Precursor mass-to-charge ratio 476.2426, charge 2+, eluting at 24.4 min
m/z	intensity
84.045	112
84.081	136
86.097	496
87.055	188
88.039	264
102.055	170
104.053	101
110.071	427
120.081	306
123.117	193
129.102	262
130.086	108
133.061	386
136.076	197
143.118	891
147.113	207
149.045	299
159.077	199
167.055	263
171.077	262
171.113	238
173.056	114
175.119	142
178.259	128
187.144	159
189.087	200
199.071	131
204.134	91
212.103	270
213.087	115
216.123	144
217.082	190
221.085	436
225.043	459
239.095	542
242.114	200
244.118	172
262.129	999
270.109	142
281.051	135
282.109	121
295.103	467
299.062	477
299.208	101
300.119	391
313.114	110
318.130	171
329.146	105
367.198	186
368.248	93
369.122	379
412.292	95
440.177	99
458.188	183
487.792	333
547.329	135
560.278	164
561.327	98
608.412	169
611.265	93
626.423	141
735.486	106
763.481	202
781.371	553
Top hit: AVGLEDYGK - more likely than not
Matched peaks: 147.11 = y1 | 204.13 = y2 | 367.20 = y3 | 611.27 = y5 | 781.37 = y7 | 171.11 = b2 | 129.10 = y1-H2O | 130.09 = y1-NH3 | 143.12 = a2 | 84.05 = E-H2O immonium | 84.08 = K-NH3 immonium | 86.10 = L/I immonium | 88.04 = D immonium | 102.06 = E immonium | 136.08 = Y immonium

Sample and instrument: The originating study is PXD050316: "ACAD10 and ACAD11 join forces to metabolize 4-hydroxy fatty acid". This one is from Homo sapiens. The digest was prepared with trypsin. Spectra from Orbitrap Fusion Lumos, fragmentation method HCD.